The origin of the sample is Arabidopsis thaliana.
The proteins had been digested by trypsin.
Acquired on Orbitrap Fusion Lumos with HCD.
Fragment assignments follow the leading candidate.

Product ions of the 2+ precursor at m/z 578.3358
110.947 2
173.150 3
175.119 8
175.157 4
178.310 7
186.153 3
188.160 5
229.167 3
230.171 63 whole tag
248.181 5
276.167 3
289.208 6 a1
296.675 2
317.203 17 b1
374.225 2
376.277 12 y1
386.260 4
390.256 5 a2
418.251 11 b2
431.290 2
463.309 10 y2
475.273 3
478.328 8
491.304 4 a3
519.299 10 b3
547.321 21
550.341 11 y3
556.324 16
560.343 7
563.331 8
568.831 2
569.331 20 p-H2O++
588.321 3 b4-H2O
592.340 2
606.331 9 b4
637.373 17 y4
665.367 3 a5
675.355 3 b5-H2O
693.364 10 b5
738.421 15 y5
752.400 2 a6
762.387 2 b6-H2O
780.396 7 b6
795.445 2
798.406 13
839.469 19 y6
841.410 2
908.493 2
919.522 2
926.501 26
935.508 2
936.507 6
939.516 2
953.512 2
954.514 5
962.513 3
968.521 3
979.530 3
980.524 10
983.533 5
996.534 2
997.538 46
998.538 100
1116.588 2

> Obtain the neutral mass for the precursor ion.
It comes to 1154.657 Da, via (m/z − 1.00728) × 2.

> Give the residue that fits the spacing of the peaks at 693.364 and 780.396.
For a gap of 87.032, the match is serine (S), with residue mass 87.032.

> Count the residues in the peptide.
7 amino acid residues.

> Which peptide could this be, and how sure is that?
(tmt)-STTSSSK(tmt)
Match confidence: very strong
Lower-ranked matches: none